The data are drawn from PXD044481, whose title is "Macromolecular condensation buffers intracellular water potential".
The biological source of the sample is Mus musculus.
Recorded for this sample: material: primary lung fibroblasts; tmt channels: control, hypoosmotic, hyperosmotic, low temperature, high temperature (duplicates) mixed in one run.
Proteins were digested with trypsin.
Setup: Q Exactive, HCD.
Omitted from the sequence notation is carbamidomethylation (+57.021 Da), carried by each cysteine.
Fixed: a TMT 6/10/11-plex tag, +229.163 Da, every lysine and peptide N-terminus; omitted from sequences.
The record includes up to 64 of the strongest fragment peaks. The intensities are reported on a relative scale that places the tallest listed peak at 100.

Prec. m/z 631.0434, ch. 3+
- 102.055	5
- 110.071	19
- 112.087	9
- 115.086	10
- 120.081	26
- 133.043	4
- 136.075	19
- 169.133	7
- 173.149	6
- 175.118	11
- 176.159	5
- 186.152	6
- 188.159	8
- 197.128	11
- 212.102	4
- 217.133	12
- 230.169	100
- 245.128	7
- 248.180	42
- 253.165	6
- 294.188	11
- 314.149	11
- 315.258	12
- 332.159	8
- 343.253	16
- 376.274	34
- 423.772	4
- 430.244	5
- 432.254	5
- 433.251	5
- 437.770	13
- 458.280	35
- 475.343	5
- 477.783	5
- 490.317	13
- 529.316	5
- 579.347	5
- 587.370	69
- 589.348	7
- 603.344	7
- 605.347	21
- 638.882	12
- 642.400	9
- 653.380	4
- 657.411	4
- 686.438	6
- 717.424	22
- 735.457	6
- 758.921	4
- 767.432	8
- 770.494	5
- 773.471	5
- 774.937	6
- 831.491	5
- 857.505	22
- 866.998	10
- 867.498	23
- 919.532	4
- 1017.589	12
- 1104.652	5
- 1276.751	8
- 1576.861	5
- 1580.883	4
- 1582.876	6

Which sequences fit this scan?
LDFLRPFSVPNK, 99%

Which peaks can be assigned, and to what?
230.169 -> whole tag; 587.370 -> y3; 458.280 -> b2; 376.274 -> y1; 120.081 -> F immonium; 857.505 -> b5-17; 717.424 -> y10(2+); 605.347 -> b3; 343.253 -> b1; 490.317 -> y2; 437.770 -> b5(2+); 1017.589 -> y7; 315.258 -> a1; 217.133 -> internal PF-28; 197.128 -> internal VP; 314.149 -> internal PFS-18; 294.188 -> y3(2+); 112.087 -> R-17 immonium; 332.159 -> internal PFS; 169.133 -> internal VP-28; 603.344 -> b8(2+); 245.128 -> internal PF; 686.438 -> y4; 774.937 -> y11(2+); 773.471 -> y5; 477.783 -> b6-17(2+); 212.102 -> internal PN